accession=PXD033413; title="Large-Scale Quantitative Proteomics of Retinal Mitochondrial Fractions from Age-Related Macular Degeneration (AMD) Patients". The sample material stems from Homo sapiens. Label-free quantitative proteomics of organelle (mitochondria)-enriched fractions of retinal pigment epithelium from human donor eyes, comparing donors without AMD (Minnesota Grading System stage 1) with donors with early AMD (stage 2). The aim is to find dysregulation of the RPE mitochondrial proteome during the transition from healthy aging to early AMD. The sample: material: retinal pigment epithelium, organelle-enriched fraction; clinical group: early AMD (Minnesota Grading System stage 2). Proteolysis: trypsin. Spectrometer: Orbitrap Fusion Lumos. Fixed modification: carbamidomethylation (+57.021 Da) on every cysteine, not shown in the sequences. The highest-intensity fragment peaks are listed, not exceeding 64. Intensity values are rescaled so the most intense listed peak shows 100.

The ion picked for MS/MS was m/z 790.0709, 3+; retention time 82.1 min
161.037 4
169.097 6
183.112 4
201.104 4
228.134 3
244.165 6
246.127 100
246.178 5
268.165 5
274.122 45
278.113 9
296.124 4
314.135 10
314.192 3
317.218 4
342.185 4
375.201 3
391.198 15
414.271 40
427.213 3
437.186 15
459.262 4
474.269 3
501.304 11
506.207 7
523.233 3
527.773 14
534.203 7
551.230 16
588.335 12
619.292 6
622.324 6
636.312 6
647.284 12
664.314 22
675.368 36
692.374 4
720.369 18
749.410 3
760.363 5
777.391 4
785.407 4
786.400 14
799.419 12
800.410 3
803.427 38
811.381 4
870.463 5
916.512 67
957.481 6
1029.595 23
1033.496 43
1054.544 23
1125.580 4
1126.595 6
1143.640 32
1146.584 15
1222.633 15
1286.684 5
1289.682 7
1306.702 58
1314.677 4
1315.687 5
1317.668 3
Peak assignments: y2 244.165, y8-17^2 427.213, y10^2 527.773, b11^2 622.324, a6 692.374, b6 720.369, b15^2 785.407, y7 799.419, y8 870.463, y9 957.481, b9 1033.496, y10 1054.544, y11 1125.580, b10 1146.584, y12 1222.633, a12 1286.684, b12 1314.677, b12 13C 1315.687
Best candidate: YRSEALPTDLPAPSAPDLTEPK
Est. probability: 90%
Modifications: none | Elemental formula: C105H166N26O36 | Calculated monoisotopic mass: 2367.1958 Da | Error: -2.1 ppm | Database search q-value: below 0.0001 | Source protein: Glucosidase 2 subunit beta (PRKCSH, P14314) | Position in protein: 280-301 | Order not fixed by the main ion series: Y1-L6, P7-D9, P16-E20, P21-K22
Likely also present: CIYNLLQSSSPAVK, 2+, precursor 790.41. Ions: b2 274.122, y3 317.218, y4 414.271, b3 437.186, y5 501.304, b4 551.230, y6 588.335, b5 664.314, y7 675.368, y8 803.427, y9 916.512, y10 1029.595, y11 1143.640, y12 1306.702